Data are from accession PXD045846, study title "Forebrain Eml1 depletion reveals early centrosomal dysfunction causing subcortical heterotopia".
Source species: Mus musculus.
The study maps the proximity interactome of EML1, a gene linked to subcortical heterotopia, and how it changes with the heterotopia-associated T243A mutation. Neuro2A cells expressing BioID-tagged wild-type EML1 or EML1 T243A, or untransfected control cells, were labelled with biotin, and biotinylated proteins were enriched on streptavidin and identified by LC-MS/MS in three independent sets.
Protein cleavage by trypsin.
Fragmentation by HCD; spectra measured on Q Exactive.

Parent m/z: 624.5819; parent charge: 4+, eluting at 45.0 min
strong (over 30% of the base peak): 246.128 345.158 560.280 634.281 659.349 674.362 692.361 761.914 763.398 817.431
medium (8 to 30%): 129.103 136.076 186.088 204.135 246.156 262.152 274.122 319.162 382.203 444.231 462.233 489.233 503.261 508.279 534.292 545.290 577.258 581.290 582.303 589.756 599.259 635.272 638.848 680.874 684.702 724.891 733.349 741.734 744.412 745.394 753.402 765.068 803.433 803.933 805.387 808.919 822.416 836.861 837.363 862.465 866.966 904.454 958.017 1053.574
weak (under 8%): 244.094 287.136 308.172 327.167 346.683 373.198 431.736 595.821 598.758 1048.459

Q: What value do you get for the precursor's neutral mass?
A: 2494.298 Da; that is (m/z − 1.00728) times 4.

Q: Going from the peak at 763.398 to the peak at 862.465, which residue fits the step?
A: Between the peaks lies a gap of 99.067, matching valine (V), for which the residue mass is 99.068.

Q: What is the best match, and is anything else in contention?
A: C[+57.0215]LAVHPDRITIATGQVAGTSKDGK (prob. 99%)

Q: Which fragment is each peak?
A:
mz,ion
204.135,y2+
319.162,y3+
534.292,y5+
692.361,y7+
346.683,y7++
763.398,y8+
382.203,y8++
862.465,y9+
431.736,y9++
958.017,y19++
684.702,y20+++
274.122,b2+
345.158,b3+
444.231,b4+
581.290,b5+
582.303,b10++
638.848,b11++
674.362,b12++
724.891,b13++
753.402,b14++
817.431,b15++
545.290,b15+++
866.966,b16++
129.103,y1-H2O+
745.394,y8-H2O+
373.198,y8-H2O++
808.919,b15-NH3++
246.128,a2+
186.088,int GQ
287.136,int TGQ
308.172,int AVH

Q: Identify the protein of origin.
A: Echinoderm microtubule-associated protein-like 1 (Eml1, Q05BC3), residues 275 to 298.